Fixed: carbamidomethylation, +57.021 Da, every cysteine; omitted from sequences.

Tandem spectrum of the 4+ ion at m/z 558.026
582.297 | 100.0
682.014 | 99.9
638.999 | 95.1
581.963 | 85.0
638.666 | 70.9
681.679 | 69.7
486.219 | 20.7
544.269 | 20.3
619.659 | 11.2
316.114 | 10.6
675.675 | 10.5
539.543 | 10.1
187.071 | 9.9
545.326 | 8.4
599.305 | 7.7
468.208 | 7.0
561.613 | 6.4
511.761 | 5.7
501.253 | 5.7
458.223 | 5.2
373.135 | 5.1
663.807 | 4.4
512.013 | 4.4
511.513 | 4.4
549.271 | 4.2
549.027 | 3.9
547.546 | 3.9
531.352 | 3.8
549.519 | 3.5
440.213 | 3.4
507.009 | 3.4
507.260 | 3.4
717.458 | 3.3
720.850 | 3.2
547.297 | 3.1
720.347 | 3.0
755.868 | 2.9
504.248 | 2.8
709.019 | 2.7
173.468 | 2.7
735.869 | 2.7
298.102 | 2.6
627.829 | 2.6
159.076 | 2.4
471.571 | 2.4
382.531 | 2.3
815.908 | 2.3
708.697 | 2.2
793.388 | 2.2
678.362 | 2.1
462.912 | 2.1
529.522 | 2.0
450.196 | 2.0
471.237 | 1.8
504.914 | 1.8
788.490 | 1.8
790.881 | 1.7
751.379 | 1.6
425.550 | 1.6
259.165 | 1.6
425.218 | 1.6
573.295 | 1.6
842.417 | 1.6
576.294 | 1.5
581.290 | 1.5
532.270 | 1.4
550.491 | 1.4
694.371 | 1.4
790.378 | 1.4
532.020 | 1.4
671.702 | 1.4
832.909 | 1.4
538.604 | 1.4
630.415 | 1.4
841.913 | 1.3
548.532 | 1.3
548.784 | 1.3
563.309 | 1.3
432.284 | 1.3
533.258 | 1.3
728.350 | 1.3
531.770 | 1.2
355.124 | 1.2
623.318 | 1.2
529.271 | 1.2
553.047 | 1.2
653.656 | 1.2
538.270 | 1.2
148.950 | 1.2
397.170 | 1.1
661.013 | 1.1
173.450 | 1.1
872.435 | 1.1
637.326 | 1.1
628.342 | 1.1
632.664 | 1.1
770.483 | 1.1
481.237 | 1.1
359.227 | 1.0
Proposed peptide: DAEGILEDLQSYRGAGHEIR
Estimated probability: 90%
Formula: C94H149N29O34 | Explained intensity: 81% | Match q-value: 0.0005 | From protein: CYFIP-related Rac1 interactor B (Cyrib, Q921M7)
Peak annotations:
mz,ion
582.297,y15(3+) iso1
682.014,y18(3+) iso1
638.999,y17(3+) iso1
581.963,y15(3+)
638.666,y17(3+)
681.679,y18(3+)
486.219,b5
544.269,y14(3+)
619.659,y16(3+)
316.114,b3
187.071,b2
599.305,b6
468.208,b5-H2O
511.761,y18(4+) iso1
501.253,y13(3+)
458.223,a5
373.135,b4
512.013,y18(4+) iso2
511.513,y18(4+)
298.102,b3-H2O
159.076,a2
382.531,y10(3+)
462.912,y12(3+)
529.522,y19(4+) iso1
751.379,y13(2+)
425.550,y11(3+) iso1
425.218,y11(3+)
573.295,y10(2+)
581.290,b6-H2O
728.350,b7
355.124,b4-H2O
529.271,y19(4+)
872.435,y15(2+)
637.326,y11(2+)

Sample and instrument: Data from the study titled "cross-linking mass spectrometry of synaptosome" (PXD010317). The sample originates from Mus musculus. Recorded for this sample: run type: fraction series; strain: C57BL/6; material: hippocampus; extract: synaptosome fraction; treatment: DSSO cross-linking; fraction: SCX fraction 17. The protein sample was treated with trypsin for digestion. The measurements used LTQ Orbitrap Elite as the mass spectrometer and CID for fragmentation.